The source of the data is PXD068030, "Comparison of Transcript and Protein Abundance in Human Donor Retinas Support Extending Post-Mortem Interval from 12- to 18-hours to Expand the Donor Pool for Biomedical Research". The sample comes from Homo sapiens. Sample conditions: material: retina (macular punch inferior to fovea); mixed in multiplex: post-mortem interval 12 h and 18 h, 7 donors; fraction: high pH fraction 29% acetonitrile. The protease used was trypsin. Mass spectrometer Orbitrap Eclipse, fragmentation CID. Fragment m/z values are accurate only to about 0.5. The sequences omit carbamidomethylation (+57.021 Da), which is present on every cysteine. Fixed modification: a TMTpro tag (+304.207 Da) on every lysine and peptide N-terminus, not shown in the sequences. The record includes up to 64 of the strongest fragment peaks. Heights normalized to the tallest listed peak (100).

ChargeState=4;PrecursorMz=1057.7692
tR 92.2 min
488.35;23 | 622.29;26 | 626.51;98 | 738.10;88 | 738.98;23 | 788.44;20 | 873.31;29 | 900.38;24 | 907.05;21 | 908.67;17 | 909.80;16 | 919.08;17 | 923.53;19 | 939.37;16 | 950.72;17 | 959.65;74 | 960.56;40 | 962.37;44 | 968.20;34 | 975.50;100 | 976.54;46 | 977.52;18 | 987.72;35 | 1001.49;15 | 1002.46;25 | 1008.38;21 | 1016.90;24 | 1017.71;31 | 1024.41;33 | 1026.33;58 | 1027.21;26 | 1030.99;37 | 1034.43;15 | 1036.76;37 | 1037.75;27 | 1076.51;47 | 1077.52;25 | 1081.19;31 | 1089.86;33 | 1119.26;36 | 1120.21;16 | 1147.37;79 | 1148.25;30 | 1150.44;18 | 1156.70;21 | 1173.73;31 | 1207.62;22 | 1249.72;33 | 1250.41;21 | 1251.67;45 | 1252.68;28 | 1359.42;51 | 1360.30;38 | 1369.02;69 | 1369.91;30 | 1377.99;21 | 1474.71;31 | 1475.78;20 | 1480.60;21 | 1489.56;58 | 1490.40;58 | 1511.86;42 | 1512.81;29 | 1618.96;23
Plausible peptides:
  QTQFGGLNTPYPGGLNTPYPGGMTPGLMTPGTGELDMR, 90%
Elemental formula: C179[13C]7H288N46[15N]2O58S3; Explained intensity: 45%; Cleavages seen: 11 of 37; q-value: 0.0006; Organism: Homo sapiens; Observed mass: 4227.048 Da; Residues whose order the peaks leave open: Q1-G6, N8-T9, P10-Y11, P12-T17, P18-Y19, P20-M23, P25-L27, P30-R38
Peak identities: y9^2 = 488.35 | y14^2 = 738.10 | y15^2 = 788.44 | b6 = 923.53 | y19-H2O^2 = 950.72 | y19^2 = 959.65 | y9 = 975.50 | y9+i = 976.54 | b7 = 1036.76 | b7+i = 1037.75 | y10 = 1076.51 | y10+i = 1077.52 | y21^2 = 1089.86 | b19-H2O^2 = 1147.37 | y11 = 1207.62 | b9 = 1251.67 | b9+i = 1252.68 | y27^2 = 1359.42 | b24^2 = 1377.99 | y14 = 1474.71 | y14+i = 1475.78 | y29^2 = 1489.56 | b11 = 1511.86 | b11+i = 1512.81